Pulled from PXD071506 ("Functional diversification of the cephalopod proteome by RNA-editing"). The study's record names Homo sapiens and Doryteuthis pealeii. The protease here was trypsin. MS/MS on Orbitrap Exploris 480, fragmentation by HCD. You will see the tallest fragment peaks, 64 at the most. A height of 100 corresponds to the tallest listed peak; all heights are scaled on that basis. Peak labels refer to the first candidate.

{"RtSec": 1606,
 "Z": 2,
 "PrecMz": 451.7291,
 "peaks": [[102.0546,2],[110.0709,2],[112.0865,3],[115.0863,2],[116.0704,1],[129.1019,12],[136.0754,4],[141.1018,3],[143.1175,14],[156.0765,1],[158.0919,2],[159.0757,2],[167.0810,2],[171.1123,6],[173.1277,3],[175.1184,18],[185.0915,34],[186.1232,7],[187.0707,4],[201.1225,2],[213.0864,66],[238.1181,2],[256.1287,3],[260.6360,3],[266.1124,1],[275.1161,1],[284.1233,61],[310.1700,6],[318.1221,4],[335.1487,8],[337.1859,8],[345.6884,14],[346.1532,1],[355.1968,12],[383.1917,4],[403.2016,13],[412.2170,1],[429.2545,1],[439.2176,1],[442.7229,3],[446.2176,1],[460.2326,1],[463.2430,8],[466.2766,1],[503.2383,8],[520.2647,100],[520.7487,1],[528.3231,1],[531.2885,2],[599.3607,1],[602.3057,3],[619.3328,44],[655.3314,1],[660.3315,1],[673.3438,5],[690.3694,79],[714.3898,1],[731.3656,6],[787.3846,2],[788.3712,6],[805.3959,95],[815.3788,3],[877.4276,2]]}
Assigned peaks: y1 +R (175.1184) | y2 +C(+57.02) (335.1487) | y3 +K (463.2430) | y4 +G (520.2647) | y4^2 (260.6360) | y5 +V (619.3328) | y5^2 (310.1700) | y6 +A (690.3694) | y6^2 (345.6884) | y7 +D (805.3959) | y7^2 (403.2016) | b2 +PD (213.0864) | b3 +A (284.1233) | b4 +V (383.1917) | y1-NH3 (158.0919) | y2-NH3 (318.1221) | y3-NH3 (446.2176) | y4-NH3 (503.2383) | y5-NH3 (602.3057) | y6-NH3 (673.3438) | y7-H2O (787.3846) | y7-NH3 (788.3712) | b3-H2O (266.1124) | a2 (185.0915) | a3 (256.1287) | a4 (355.1968) | precursor-H2O^2 (442.7229) | int. AV-CO (143.1175) | int. DA-CO (159.0757) | int. AV (171.1123) | int. GK (186.1232) | int. DA (187.0707) | int. GKC(+57.02) (346.1532) | immonium R-NH3 (112.0865)
Best match: PDAVGKC(+57.02)R, probability 0.99
Calculated monoisotopic mass: 901.4440 Da | Precursor mass error: -0.4 ppm | Cleavages seen: 7 of 7 | Observed mass: 901.444 Da | Order not shown by the fragments: none